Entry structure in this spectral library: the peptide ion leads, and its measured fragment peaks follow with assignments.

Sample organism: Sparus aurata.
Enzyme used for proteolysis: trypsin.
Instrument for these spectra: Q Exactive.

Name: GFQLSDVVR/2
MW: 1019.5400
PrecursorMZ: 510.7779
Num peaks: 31
70.760 181
72.081 243 V immonium
72.519 151
75.064 115
77.690 130
84.045 455 Q-17 immonium
86.097 679 L/I immonium
87.358 220
101.071 691 Q immonium
101.856 138
110.524 126
120.081 999 F immonium
144.408 162
155.038 140
165.575 142
175.118 282 y1
177.102 822 a2
196.556 160
197.128 153
205.097 144 b2
241.039 163
255.441 149
274.187 232 y2
283.041 162
289.976 150
373.254 300 y3
488.285 191 y4
508.949 146
541.696 163
575.311 343 y5
688.398 270 y6
Probability: 99%

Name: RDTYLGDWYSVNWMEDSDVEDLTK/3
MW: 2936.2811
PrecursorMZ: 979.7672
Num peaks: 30
221.750 182
273.135 291 internal-NW-28
301.129 231 internal-NW
308.040 181
350.015 176
355.176 179 b3-18
393.329 194
476.270 333 y4
605.313 256 y5
649.329 443 b5
704.382 406 y6
786.223 256
821.378 884 b7
829.375 248
906.442 266 y8
1007.462 607 b8
1021.466 394 y9
1150.509 999 y10
1170.520 529 b9
1223.579 238
1239.533 495 b10-18
1281.552 889 y11
1356.622 390 b11
1467.629 328 y12
1470.661 808 b12
1581.679 336 y13
1977.053 301
2168.313 255
2242.479 251
2660.599 290
Probability: 99%

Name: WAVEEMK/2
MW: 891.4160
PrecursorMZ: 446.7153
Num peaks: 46
67.015 108
69.988 86
70.755 103
70.758 106
72.081 219 V immonium
73.047 105
77.318 88
81.352 87
84.081 218 K-17 immonium
86.097 315
91.058 537
106.895 101
115.647 114
121.799 112
129.102 350 y1-18
130.065 410
130.086 291 y1-17
132.081 247
143.118 177
147.113 293 y1
149.023 304
155.828 98
158.097 173
159.092 842 W immonium
167.055 154
170.060 999
213.102 239
222.361 114
227.600 128
229.117 148
230.129 210 a2
258.123 147 b2
259.092 122
278.152 245 y2
283.043 121
359.028 340
360.029 611
361.025 356
389.184 167 y3-18
427.071 115
635.303 184 y5
676.774 118
706.342 159 y6
737.750 134
786.229 137
893.968 119
Probability: 95%